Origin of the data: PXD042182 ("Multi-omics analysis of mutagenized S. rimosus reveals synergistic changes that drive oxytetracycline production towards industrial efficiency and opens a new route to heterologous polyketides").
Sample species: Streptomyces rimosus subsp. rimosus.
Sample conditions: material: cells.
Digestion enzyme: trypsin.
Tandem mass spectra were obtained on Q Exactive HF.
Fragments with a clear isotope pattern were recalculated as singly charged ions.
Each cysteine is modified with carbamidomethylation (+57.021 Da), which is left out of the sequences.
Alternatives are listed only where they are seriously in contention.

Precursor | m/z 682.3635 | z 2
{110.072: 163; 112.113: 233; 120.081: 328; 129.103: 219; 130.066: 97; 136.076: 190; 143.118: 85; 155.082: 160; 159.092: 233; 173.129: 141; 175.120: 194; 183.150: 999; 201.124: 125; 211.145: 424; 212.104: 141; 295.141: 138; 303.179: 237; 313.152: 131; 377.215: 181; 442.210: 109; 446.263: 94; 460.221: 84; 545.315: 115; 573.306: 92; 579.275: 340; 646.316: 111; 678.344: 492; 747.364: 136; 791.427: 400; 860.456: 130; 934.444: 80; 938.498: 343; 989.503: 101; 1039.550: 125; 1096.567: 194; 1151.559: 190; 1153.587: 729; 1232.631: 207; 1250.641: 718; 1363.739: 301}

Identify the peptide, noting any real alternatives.
LPGGTFLVSDTTR (confidence 99%)

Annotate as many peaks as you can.
183.150: a2, 1153.587: y11, 1250.641: y12, 678.344: y6, 211.145: b2, 791.427: y7, 938.498: y8, 579.275: y5, 120.081: immonium F, 1232.631: y12-H2O, 1096.567: y10, 175.120: y1, 377.215: y3, 155.082: int PG, 212.104: int PGG, 313.152: int PGGT, 1039.550: y9, 573.306: b6, 460.221: int PGGTF

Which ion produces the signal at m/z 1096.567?
m/z 1096.567 corresponds to y10, i.e. the last 10 residues (GTFLVSDTTR), charge 1+.

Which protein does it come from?
Thiol-disulfide oxidoreductase YkuV (ykuV, A0ABY3Z2H3), residues 191 to 203.

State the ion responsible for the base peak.
m/z 183.150 represents a2, namely the first 2 residues (LP), charge 1+, minus CO.

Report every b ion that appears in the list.
b2 and b6.